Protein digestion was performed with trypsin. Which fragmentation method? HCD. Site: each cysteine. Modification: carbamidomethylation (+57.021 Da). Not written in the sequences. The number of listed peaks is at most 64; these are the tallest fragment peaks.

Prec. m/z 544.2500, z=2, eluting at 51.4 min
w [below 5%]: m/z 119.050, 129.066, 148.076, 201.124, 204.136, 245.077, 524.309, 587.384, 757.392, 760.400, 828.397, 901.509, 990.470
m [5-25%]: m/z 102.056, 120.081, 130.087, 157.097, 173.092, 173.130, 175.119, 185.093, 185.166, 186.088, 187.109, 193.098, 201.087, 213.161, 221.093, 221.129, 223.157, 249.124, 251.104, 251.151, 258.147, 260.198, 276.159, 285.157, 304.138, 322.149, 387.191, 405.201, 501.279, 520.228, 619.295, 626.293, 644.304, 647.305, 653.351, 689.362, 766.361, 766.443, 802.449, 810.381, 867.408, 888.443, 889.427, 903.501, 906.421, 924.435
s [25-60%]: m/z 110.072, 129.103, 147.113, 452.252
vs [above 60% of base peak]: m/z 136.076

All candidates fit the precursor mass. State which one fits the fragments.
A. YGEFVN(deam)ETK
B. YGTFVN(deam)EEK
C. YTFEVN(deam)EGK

B: YGTFVN(deam)EEK. The counts of b and y ions that match are 4 for A, 9 for B and 3 for C.

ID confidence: almost certain
Ion assignments: 147.113 y(1), 276.159 y(2), 405.201 y(3), 520.228 y(4), 619.295 y(5), 766.361 y(6), 867.408 y(7), 924.435 y(8), 221.093 b(2), 129.103 y(1)-18, 130.087 y(1)-17, 258.147 y(2)-18, 387.191 y(3)-18, 906.421 y(8)-18, 193.098 a(2), 221.129 TF-28 internal, 245.077 N(deam)E internal, 249.124 TF internal, 102.056 Imm-E, 120.081 Imm-F, 136.076 Imm-Y